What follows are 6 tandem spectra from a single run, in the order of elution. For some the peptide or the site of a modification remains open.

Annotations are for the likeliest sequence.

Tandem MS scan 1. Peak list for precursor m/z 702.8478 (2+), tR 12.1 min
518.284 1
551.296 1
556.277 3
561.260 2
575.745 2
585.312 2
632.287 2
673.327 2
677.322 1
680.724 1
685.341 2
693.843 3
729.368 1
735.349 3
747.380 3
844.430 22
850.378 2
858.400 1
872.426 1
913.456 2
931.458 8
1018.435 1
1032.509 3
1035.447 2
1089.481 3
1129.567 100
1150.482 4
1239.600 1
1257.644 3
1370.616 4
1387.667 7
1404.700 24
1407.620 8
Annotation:
y12-H2O^2	556.277
b5	561.260
y7-NH3	673.327
parent-H2O^2	693.843
y8-H2O	729.368
y8	747.380
y9	844.430
y10-H2O	913.456
y10	931.458
y11	1032.509
y12	1129.567
y13-H2O	1239.600
Likeliest peptide: FQPTSPGGVSNASR
Est. probability: 90%
Mods: none
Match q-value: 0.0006

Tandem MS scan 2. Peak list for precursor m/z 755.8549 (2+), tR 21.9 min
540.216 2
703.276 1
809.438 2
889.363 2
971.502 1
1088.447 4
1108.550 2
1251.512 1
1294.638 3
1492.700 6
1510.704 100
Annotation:
b6	703.276
b7	889.363
y7	971.502
b9	1088.447
y8	1108.550
b10	1251.512
y10	1294.638
parent	1510.704
Likeliest peptide: SEGEHYWQAYIK
Est. probability: 90%
Mods: none
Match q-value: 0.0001

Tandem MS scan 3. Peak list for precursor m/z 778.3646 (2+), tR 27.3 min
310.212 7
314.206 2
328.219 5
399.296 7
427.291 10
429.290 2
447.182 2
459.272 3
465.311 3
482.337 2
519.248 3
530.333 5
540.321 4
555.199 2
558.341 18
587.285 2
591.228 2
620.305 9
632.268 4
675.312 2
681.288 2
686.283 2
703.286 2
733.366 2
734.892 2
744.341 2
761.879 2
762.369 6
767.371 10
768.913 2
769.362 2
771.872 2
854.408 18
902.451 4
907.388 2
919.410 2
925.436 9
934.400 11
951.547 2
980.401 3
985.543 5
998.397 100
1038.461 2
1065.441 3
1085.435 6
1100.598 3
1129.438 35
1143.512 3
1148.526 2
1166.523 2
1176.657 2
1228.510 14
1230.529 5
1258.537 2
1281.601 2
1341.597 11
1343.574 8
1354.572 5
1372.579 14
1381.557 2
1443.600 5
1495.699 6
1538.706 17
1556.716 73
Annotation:
b3-H2O	310.212
b3	328.219
a4	399.296
b4	427.291
b5-H2O	540.321
b5	558.341
parent-H2O^2	769.362
y8-CH4SO	934.400
y8-H2O	980.401
y8	998.397
y9-CH4SO	1065.441
y9	1129.438
y10	1228.510
y11	1341.597
Likeliest peptide: LTLVMPDTM[+15.9949]SM[+15.9949]ER
Est. probability: 90%
Mods: oxidation on M9 and oxidation on M11
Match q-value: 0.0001

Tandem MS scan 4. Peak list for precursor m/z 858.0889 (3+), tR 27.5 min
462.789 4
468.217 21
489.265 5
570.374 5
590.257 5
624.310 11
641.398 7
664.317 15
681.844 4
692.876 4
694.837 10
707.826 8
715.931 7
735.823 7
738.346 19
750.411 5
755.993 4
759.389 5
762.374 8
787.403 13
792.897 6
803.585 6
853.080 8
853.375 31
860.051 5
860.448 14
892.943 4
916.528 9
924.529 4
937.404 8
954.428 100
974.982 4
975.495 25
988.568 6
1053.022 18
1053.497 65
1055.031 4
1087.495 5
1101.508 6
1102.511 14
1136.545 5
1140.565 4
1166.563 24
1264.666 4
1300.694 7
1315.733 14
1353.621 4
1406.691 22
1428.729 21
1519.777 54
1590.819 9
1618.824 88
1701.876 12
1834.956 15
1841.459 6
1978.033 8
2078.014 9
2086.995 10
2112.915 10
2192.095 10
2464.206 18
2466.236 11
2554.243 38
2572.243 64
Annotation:
y4	468.217
b6	570.374
y6	624.310
b7	641.398
b14-H2O^2	694.837
y14^2	735.823
y7	738.346
y8	853.375
b17^2	860.448
b9	916.528
y9-NH3	937.404
y9	954.428
b19^2	974.982
b21^2	1053.022
y10	1053.497
y11	1166.563
b14	1406.691
b15	1519.777
b16	1618.824
b17-H2O	1701.876
b21-H2O	2086.995
y21-H2O	2112.915
b22	2192.095
parent	2572.243
Likeliest peptide: KLLSGAAFQADGSC[+57.0215]LVTDNGVSSM[+15.9949]K
Est. probability: 90%
Mods: carbamidomethylation on C14 and oxidation on M24
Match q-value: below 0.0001

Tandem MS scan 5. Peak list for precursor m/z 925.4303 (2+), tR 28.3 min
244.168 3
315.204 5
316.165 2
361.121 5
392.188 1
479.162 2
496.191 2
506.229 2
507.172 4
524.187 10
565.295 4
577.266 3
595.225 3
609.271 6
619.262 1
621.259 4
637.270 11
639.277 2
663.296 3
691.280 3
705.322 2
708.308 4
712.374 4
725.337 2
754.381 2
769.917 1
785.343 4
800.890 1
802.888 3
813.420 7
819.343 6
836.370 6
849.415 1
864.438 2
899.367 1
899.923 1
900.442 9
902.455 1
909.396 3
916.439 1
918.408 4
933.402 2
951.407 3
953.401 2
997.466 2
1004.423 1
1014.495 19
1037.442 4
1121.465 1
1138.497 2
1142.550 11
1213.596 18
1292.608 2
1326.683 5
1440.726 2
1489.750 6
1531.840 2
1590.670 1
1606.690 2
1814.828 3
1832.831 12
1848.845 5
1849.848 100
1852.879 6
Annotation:
y2	244.168
y3	315.204
b3	361.121
int DYL	392.188
a4	496.191
int NDYL	506.229
b4	524.187
y5	565.295
a5	609.271
b5-H2O	619.262
b5	637.270
b6-NH3	691.280
b6	708.308
y6	712.374
y14^2	802.888
y7	813.420
b7-NH3	819.343
b7	836.370
y8	900.442
parent-H2O^2	916.439
y9-NH3	997.466
y9	1014.495
b9	1037.442
b10-NH3	1121.465
b10	1138.497
y10	1142.550
y11	1213.596
y12	1326.683
y13	1489.750
b14	1606.690
parent	1849.848
Likeliest peptide: MNDYLAQNSTFSYAPK
Est. probability: 99%
Mods: none
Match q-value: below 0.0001

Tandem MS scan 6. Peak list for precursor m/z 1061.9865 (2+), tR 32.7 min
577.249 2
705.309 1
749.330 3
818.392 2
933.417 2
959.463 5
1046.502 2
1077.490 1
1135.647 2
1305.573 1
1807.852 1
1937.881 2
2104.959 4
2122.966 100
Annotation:
b5	577.249
b6	705.309
y6	749.330
b7	818.392
b8	933.417
y8	959.463
y9	1046.502
y12	1305.573
y17	1937.881
parent	2122.966
Likeliest peptide: ANMLM[+15.9949]QLDGSSPIC[+57.0215]EDIGR
Est. probability: 60%
Not ruled out: ANM[+15.9949]LMQLDGSSPIC[+57.0215]EDIGR, probability 30%

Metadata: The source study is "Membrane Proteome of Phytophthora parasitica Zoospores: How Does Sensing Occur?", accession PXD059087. Sampled organism(s): Phytophthora nicotianae. Sample conditions: material: zoospore flagella membrane fraction; time: zoospore stage; medium: V8 liquid medium, then 2% water agar for 7 days, zoospores released in water; extract: membrane-enriched (Mem-PER), SDS-PAGE gel band in-gel tryptic digest. The digest was prepared with trypsin. Analysis was carried out on timsTOF Pro.